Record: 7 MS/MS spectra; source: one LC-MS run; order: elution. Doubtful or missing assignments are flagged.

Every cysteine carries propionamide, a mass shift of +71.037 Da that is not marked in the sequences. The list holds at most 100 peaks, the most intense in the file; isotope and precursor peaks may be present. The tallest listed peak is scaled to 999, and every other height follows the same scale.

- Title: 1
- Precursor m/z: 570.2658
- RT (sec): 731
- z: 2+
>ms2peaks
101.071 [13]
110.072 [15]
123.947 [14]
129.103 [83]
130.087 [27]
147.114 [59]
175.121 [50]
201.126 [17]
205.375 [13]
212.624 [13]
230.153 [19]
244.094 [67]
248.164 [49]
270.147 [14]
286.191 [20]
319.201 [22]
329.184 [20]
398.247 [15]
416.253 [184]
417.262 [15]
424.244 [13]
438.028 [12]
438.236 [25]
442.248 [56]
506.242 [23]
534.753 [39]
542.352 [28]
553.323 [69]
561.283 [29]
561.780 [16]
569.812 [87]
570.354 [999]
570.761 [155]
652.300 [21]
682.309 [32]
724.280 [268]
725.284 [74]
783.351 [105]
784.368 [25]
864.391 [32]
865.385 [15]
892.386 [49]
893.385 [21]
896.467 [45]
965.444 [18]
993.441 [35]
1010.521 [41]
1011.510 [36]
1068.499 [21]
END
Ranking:
1. AGDITEDPATK and a sodium ion in place of a proton (+21.982 Da), position not fixed by the fragments [fairly high, 90%]
Fragment assignments: 724.280 b_7+, 416.253 y_4+, 783.351 y_7+, 129.103 y_1-H2O+, 725.284 b_7+ isotope, 244.094 b_3+, 147.114 y_1+, 248.164 y_2+, 892.386 b_9+, 534.753 y_10++, 993.441 y_9-H2O+, 682.309 y_6+, 130.087 y_1-NH3+, 506.242 y_9++, 319.201 y_3+, 893.385 b_9+ isotope, 1068.499 y_10+, 230.153 y_2-H2O+, 398.247 y_4-H2O+, 270.147 int. PAT, 101.071 a_2+

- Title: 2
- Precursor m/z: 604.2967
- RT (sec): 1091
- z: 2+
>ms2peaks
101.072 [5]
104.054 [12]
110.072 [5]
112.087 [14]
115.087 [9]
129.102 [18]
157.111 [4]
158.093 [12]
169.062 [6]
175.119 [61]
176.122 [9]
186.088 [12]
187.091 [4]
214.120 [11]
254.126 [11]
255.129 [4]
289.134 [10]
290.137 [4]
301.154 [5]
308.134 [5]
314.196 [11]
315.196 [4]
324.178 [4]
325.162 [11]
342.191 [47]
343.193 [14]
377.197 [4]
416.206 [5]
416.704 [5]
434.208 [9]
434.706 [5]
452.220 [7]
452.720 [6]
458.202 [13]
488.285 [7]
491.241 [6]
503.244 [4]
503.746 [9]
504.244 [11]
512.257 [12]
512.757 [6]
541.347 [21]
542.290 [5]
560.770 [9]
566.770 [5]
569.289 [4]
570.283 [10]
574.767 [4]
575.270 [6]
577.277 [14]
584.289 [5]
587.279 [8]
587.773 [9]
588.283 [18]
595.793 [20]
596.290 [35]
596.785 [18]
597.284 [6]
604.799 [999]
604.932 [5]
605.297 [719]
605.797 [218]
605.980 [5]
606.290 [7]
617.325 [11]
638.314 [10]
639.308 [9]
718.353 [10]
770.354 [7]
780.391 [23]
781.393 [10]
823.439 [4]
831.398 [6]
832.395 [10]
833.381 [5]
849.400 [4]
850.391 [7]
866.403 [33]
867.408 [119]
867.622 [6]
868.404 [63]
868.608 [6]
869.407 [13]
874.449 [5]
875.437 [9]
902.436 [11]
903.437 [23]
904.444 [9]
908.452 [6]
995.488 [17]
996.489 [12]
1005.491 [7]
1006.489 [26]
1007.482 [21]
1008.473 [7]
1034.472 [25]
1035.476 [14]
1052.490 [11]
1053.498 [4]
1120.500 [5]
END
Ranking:
1. ANRPMFNAMR [high, 99%]
PTMs: none; Explained intensity: 11%; Residues whose order the peaks leave open: A1-N2, P4-M5
Fragment assignments: 175.119 y_1+, 342.191 b_3+, 866.403 y_7+, 595.793 precursor-NH3++, 112.087 Imm-R-NH3, 343.193 b_3+ isotope, 158.093 a_2+, 186.088 b_2+, 104.054 Imm-M, 325.162 b_3-NH3+, 902.436 b_8+, 314.196 a_3+, 638.314 y_5+, 289.134 y_2-NH3+, 570.283 b_5+, 176.122 y_1+ isotope, 1005.491 y_8-NH3+, 491.241 y_4+, 169.062 b_2-NH3+, 831.398 b_7+, 416.206 b_7++, 542.290 a_5+, 157.111 y_1-H2O+, 503.244 y_8-NH3++, 377.197 y_3+, 290.137 y_2-NH3+ isotope, 324.178 b_3-H2O+, 187.091 b_2+ isotope, 315.196 a_3+ isotope

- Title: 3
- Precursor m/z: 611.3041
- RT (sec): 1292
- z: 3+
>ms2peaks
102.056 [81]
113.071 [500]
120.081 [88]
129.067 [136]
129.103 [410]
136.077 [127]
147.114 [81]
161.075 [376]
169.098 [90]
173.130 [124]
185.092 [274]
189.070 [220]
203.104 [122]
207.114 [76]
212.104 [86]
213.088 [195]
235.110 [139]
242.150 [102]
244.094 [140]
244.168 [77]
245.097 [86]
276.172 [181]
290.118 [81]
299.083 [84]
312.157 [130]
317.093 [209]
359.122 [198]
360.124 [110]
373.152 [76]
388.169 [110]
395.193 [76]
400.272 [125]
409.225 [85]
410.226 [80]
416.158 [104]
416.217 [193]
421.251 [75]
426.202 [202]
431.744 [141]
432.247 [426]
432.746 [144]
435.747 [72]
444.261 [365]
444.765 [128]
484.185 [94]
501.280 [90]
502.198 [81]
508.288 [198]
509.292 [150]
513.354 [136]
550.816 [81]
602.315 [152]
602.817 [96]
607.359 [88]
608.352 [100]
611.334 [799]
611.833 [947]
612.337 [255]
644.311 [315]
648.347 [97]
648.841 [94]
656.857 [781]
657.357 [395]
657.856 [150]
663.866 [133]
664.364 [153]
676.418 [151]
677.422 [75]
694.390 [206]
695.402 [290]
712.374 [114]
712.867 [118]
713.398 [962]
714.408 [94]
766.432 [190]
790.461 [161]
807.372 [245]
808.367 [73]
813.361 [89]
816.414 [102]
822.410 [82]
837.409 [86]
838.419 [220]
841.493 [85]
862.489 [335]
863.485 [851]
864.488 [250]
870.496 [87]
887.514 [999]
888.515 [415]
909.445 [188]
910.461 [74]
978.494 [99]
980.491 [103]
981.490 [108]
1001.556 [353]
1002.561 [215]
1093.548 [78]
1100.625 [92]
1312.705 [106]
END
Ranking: unknown

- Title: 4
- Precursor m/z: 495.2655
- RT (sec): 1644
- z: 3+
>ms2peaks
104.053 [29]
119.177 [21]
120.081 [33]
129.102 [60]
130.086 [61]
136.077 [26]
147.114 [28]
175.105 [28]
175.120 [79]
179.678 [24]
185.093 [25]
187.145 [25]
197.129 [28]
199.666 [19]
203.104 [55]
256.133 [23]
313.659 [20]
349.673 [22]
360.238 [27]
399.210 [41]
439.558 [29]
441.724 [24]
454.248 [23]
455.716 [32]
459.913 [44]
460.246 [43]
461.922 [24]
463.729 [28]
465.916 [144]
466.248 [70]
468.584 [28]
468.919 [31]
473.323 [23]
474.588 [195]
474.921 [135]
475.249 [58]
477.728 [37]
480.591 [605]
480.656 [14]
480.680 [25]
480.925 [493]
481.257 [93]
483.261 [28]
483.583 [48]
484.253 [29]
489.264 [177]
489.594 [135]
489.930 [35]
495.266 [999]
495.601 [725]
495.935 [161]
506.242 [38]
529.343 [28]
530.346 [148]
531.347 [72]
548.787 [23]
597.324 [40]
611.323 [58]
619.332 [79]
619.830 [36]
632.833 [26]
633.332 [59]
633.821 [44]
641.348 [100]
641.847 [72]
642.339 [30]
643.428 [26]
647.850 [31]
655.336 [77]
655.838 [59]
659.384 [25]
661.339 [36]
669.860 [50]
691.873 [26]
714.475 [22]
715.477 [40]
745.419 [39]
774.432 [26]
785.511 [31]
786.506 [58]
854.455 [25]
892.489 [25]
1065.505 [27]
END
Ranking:
1. TTTTIGLVEGLGKR, carrying a calcium ion in place of two protons (+37.947 Da) at an undetermined site [low, 40%]
2. other [low, 60%]
Fragment assignments: 495.266 precursor+++, 495.601 precursor+++ isotope, 489.264 precursor-H2O+++, 495.935 precursor+++ 2nd isotope, 530.346 y_5+, 489.594 precursor-H2O+++ isotope, 641.348 y_12++, 175.120 y_1+, 655.336 b_13++, 531.347 y_5+ isotope, 641.847 y_12++ isotope, 655.838 b_13++ isotope, 475.249 y_9-NH3++, 203.104 b_2+, 489.930 precursor-H2O+++ 2nd isotope, 360.238 y_3+, 632.833 y_12-NH3++, 691.873 y_13++, 185.093 b_2-H2O+, 473.323 y_4+

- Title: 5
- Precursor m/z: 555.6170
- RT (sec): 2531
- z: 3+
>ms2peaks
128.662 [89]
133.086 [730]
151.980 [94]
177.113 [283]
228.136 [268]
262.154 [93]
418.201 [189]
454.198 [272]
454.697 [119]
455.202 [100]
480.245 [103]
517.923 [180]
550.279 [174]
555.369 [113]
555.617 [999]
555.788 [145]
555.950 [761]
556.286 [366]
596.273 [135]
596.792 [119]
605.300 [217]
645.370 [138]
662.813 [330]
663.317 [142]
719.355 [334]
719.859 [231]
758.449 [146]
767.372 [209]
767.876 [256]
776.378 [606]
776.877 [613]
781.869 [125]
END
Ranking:
1. INIDLANDLGNLVSR, carrying a calcium ion in place of two protons (+37.947 Da) at an undetermined site [fairly high, 90%]
Fragment assignments: 555.617 precursor+++, 555.950 precursor+++ isotope, 776.877 y_14++ isotope, 776.378 y_14++, 556.286 precursor+++ 2nd isotope, 719.355 y_13++, 662.813 y_12++, 228.136 b_2+, 767.876 y_14-H2O++ isotope, 719.859 y_13++ isotope, 605.300 y_11++, 767.372 y_14-H2O++, 517.923 y_14+++, 758.449 y_7+, 663.317 y_12++ isotope, 645.370 y_6+, 596.792 y_11-NH3++, 262.154 y_2+

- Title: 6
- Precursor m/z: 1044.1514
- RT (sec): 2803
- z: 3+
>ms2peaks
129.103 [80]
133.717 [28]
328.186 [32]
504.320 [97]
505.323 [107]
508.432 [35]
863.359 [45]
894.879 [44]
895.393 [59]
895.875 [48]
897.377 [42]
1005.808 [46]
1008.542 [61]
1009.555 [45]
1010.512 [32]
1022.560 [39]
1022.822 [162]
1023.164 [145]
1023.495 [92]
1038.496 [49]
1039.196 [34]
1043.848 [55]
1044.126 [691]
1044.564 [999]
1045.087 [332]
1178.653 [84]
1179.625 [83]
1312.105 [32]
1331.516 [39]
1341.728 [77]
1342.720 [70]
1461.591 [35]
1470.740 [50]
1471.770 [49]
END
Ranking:
1. DTDRDFFM(ox)SAEEAKEYGIIDEVLTYR via the M+1 peak [low, 60%]
2. other [low, 40%]
Fragment assignments: 1178.653 y_10+, 1341.728 y_11+, 1342.720 y_11+ isotope, 1008.542 y_8+, 1470.740 y_12+, 894.879 b_15++, 897.377 b_7+, 1331.516 b_11+

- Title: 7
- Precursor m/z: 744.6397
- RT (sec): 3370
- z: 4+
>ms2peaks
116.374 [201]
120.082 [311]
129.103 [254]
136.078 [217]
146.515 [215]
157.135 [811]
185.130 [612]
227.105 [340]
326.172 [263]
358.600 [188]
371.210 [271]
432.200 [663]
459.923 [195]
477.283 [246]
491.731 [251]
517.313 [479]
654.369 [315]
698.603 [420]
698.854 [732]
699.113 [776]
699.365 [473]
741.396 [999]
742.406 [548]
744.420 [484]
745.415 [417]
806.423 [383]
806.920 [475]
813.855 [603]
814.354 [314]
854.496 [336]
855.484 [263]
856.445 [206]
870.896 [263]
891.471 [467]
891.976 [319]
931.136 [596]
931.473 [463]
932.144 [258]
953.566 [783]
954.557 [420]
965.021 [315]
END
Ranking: unidentified

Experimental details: Taxon: Desulfofundulus sp. TPOSR. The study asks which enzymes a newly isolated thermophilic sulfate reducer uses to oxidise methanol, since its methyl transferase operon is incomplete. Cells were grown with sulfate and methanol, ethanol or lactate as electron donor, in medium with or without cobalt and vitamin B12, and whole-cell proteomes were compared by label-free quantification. Conditions of this sample: strain: TPOSR (DSM 110707); genome: GCF_011393055.1; material: cells; treatment: lactate (20 mM) as electron donor; time: mid-exponential phase. Enzymatic digestion was performed using trypsin. Acquired on Orbitrap Exploris 480 with HCD.